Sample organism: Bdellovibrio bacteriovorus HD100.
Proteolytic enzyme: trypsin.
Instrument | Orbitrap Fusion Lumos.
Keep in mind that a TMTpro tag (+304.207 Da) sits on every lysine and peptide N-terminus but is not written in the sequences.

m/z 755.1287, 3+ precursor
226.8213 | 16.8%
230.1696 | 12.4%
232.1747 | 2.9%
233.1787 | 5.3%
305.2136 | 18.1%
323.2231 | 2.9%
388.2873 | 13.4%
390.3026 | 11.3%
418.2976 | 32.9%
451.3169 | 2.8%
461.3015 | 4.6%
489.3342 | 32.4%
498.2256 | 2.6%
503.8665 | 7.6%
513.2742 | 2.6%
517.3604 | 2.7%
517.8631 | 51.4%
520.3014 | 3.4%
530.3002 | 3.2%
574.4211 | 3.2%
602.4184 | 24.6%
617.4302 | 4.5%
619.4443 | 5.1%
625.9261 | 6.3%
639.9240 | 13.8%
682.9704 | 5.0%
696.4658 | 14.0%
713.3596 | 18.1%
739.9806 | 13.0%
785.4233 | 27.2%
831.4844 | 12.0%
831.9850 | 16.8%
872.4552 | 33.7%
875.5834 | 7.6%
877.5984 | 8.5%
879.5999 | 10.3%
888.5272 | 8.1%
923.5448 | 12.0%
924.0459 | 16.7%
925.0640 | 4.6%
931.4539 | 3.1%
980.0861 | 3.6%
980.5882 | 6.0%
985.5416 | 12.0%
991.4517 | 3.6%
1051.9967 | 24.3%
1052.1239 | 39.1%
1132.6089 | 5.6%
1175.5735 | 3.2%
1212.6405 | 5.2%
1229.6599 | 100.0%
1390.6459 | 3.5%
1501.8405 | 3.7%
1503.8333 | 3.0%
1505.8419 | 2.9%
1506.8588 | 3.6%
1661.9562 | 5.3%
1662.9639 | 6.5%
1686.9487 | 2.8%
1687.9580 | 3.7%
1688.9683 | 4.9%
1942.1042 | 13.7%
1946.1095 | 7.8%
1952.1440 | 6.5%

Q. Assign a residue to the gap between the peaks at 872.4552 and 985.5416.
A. A residue mass of 113.0841, that of leucine or isoleucine (L/I), matches the observed gap of 113.0864.

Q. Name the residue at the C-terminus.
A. Arginine [R].

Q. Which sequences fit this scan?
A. LAIKPFISPASNQIR (confidence 99%)

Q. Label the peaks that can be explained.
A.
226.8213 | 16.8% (none)
230.1696 | 12.4% (none)
232.1747 | 2.9% (none)
233.1787 | 5.3% (none)
305.2136 | 18.1% (tag ion)
323.2231 | 2.9% (none)
388.2873 | 13.4% (none)
390.3026 | 11.3% (a1)
418.2976 | 32.9% (b1)
451.3169 | 2.8% (none)
461.3015 | 4.6% (none)
489.3342 | 32.4% (b2)
498.2256 | 2.6% (int PASNQ)
503.8665 | 7.6% (none)
513.2742 | 2.6% (y4-NH3)
517.3604 | 2.7% (none)
517.8631 | 51.4% (b4 2+)
520.3014 | 3.4% (none)
530.3002 | 3.2% (y4)
574.4211 | 3.2% (a3)
602.4184 | 24.6% (b3)
617.4302 | 4.5% (int AIK)
619.4443 | 5.1% (none)
625.9261 | 6.3% (none)
639.9240 | 13.8% (b6 2+)
682.9704 | 5.0% (none)
696.4658 | 14.0% (b7 2+)
713.3596 | 18.1% (none)
739.9806 | 13.0% (b8 2+)
785.4233 | 27.2% (y7)
831.4844 | 12.0% (y12 2+)
831.9850 | 16.8% (y12 2+ 13C)
872.4552 | 33.7% (y8)
875.5834 | 7.6% (none)
877.5984 | 8.5% (none)
879.5999 | 10.3% (none)
888.5272 | 8.1% (none)
923.5448 | 12.0% (y14 2+)
924.0459 | 16.7% (y14 2+ 13C)
925.0640 | 4.6% (none)
931.4539 | 3.1% (none)
980.0861 | 3.6% (b13-NH3 2+)
980.5882 | 6.0% (b13-NH3 2+ 13C)
985.5416 | 12.0% (y9)
991.4517 | 3.6% (none)
1051.9967 | 24.3% (none)
1052.1239 | 39.1% (none)
1132.6089 | 5.6% (y10)
1175.5735 | 3.2% (none)
1212.6405 | 5.2% (y11-NH3)
1229.6599 | 100.0% (y11)
1390.6459 | 3.5% (none)
1501.8405 | 3.7% (none)
1503.8333 | 3.0% (none)
1505.8419 | 2.9% (none)
1506.8588 | 3.6% (none)
1661.9562 | 5.3% (y12)
1662.9639 | 6.5% (y12 13C)
1686.9487 | 2.8% (none)
1687.9580 | 3.7% (none)
1688.9683 | 4.9% (none)
1942.1042 | 13.7% (none)
1946.1095 | 7.8% (none)
1952.1440 | 6.5% (none)
Probably co-isolated: GASPDRAEALYDYFVER/3 at m/z 755.05, with 520.30 = b3; 713.36 = y5; 991.45 = y7; 1175.57 = y9